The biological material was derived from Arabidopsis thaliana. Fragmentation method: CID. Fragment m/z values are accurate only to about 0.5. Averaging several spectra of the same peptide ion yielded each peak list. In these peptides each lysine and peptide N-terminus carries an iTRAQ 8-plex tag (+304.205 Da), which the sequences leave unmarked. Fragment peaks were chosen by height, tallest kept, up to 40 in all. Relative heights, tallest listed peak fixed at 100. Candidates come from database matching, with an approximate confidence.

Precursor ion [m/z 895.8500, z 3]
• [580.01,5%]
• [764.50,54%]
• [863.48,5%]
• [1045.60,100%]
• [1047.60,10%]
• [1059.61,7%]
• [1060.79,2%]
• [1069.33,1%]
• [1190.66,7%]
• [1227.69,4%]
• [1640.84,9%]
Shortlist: {"LVM(+15.99)VGAPAEPLELPVFPLIFGR": "60%"}
Labelled peaks: 1045.60 -> y9 | 580.01 -> y10++ | 1059.61 -> b8 | 764.50 -> b12++ | 1640.84 -> b13 | 1227.69 -> b20++ | 863.48 -> a6 | 1060.79 -> b8 M+1